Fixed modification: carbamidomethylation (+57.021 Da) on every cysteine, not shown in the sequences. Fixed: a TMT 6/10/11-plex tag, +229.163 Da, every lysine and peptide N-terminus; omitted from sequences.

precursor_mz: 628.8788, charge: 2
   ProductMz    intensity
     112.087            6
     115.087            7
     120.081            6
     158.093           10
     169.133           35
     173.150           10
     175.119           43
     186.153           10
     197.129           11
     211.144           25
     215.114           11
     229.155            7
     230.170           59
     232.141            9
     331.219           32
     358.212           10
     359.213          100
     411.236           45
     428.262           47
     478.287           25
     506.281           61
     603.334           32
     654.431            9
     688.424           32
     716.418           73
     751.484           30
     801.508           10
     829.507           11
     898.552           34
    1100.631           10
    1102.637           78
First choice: EFPLIPVGR - 99%
Modified residues: only the fixed ones
Formula: C57[13C]4H98N13[15N]O14
Calculated monoisotopic mass: 1255.7491 Da
Mass error: -4.9 ppm
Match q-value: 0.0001
From protein: Catalase (cat, Q9PT92)
Protein positions: 307-315
Organism: Danio rerio
Precursor neutral mass: 1255.743 Da
Explained peaks: imm(R-NH3) at 112.087, imm(F) at 120.081, y1-NH3 at 158.093, PV-CO internal at 169.133, y1 at 175.119, PV internal at 197.129, PL internal at 211.144, y2-NH3 at 215.114, intact tag at 230.170, y2 at 232.141, a1 at 331.219, FPL internal at 358.212, b1 at 359.213, y4-NH3 at 411.236, y4 at 428.262, a2 at 478.287, b2 at 506.281, b3 at 603.334, y6 at 654.431, a4 at 688.424, b4 at 716.418, y7 at 751.484, a5 at 801.508, b5 at 829.507, y8 at 898.552

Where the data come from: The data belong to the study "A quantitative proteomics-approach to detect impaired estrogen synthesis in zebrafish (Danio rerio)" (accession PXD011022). Biological source: Danio rerio. Sample details: material: liver; time: 21 days exposure. The sample was digested using trypsin. Spectra were acquired on Q Exactive.